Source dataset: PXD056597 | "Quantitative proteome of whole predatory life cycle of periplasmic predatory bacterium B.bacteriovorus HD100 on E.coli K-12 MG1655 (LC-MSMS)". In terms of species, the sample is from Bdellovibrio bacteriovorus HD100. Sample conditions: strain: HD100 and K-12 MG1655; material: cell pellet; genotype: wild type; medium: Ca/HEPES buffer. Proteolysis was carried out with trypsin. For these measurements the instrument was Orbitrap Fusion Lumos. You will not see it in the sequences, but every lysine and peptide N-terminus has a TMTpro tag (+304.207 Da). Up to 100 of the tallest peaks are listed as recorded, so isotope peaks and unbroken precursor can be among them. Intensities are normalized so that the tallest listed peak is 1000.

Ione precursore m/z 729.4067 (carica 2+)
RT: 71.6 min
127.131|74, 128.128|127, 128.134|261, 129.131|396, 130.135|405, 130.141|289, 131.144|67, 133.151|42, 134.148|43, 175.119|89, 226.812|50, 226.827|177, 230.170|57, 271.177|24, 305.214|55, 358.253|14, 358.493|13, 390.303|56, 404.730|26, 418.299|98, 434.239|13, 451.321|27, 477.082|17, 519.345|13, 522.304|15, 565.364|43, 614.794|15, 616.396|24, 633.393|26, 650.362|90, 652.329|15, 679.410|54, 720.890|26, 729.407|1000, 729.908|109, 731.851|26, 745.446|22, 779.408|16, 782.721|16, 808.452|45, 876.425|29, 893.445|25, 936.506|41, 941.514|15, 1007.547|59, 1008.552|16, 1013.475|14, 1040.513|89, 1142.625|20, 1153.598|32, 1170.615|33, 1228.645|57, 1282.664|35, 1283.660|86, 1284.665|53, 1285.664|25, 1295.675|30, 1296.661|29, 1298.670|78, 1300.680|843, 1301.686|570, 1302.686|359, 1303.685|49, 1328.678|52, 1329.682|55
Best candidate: LFNEQAYLR 99%
Mods: only the fixed ones; Formula: C61[13C]7H105N15[15N]2O18; Bonds covered: 8 of 8; Organism: Bdellovibrio bacteriovorus; Residues whose order the peaks leave open: none
Assignments:
ion	m/z
tag reporter	127.131
tag reporter	128.128
tag reporter	128.134
tag reporter	129.131
tag reporter	130.135
tag reporter	130.141
tag reporter	131.144
tag reporter	133.151
tag reporter	134.148
y1+	175.119
y2-NH3+	271.177
tag ion	305.214
a1+	390.303
b1+	418.299
y3-NH3+	434.239
y4+	522.304
b2+	565.364
y5+	650.362
b3+	679.410
prec-NH3++	720.890
prec++	729.407
prec++ M+1	729.908
y6+	779.408
b4+	808.452
y7-NH3+	876.425
y7+	893.445
b5+	936.506
b6+	1007.547
b6+ M+1	1008.552
y8+	1040.513
b7-NH3+	1153.598
b7+	1170.615